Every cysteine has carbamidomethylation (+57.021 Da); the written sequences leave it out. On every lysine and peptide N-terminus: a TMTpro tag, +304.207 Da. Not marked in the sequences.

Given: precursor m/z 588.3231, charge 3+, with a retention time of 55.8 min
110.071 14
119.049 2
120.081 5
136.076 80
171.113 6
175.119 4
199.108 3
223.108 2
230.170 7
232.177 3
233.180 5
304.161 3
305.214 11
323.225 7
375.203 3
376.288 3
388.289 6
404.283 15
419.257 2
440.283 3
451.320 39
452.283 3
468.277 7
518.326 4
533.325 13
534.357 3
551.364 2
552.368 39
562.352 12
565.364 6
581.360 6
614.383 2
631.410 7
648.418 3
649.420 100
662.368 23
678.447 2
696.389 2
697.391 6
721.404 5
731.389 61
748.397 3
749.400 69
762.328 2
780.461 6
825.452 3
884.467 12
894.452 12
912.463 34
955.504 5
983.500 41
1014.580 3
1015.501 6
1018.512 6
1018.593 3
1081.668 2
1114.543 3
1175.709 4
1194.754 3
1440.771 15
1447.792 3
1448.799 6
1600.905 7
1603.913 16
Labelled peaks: 451.320 y1 | 552.368 y2 | 649.420 y3 | 780.461 y4 | 404.283 b1 | 533.325 b2 | 662.368 b3 | 749.400 b4 | 912.463 b5 | 983.500 b6 | 1114.543 b7 | 534.357 y2-18 | 631.410 y3-18 | 731.389 b4-18 | 894.452 b5-18 | 376.288 a1 | 721.404 a4 | 884.467 a5 | 955.504 a6 | 171.113 internal PT-28 | 199.108 internal PT | 136.076 imm. Y | 305.214 whole tag
Candidates:
#1 VEESYAMPTK, 99%
PTMs: only the fixed ones; Molecular formula: C66[13C]14H129N13[15N]4O24S; Calculated monoisotopic mass: 1761.9468 Da; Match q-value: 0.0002; Protein match: Mitochondrial ribosomal protein L48 (Mrpl48, A0ABK0LPD6); Position in protein: 273-282; Species: Rattus norvegicus; Measured neutral mass: 1761.947 Da

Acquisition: The material is from Rattus norvegicus. Sample details: material: hippocampus; time: aged (70 weeks old at start); tmt mix: ethanol gavage and water gavage rats; fraction: 22. Proteolysis was carried out with trypsin. For these measurements the instrument was Q Exactive HF.